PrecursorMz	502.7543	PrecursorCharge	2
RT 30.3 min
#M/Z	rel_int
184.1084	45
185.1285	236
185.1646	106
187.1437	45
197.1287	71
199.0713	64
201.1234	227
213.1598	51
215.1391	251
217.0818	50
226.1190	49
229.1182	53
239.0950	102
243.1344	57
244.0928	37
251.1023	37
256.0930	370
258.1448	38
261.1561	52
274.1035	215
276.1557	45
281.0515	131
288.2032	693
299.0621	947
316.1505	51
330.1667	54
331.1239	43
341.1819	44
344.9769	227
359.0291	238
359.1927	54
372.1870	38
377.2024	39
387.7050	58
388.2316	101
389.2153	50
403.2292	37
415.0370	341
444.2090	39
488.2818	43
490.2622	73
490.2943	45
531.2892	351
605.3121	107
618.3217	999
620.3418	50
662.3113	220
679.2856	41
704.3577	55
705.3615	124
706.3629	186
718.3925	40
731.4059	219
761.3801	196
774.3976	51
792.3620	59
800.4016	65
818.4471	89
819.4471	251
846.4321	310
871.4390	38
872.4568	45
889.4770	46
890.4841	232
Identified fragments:
244.0928,int. GAD
256.0930,b3-H2O
258.1448,int. LSG
274.1035,b3
288.2032,y2
316.1505,int. DLS
330.1667,int. TDL
331.1239,int. SGAD
403.2292,y3
531.2892,y5
618.3217,y6
731.4059,y7
846.4321,y8
Peptide: GTDLSGADLR - very high
Mods: none
Elemental formula: C40H69N13O17
Calculated mass: 1003.4934 Da
Mass error: +0.6 ppm
Bond coverage: 6 of 9
Taxon: Chlorobaculum tepidum
Neutral mass: 1003.494 Da
Residues whose order the peaks leave open: G1-T2, G6-A7, L9-R10

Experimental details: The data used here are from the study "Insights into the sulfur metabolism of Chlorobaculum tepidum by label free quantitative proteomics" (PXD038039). The analysed material came from Chlorobaculum tepidum TLS. Sample conditions: material: extracellular sulfur globules; time: 20 hours post incubation. Protease: trypsin. Dissociation method: HCD.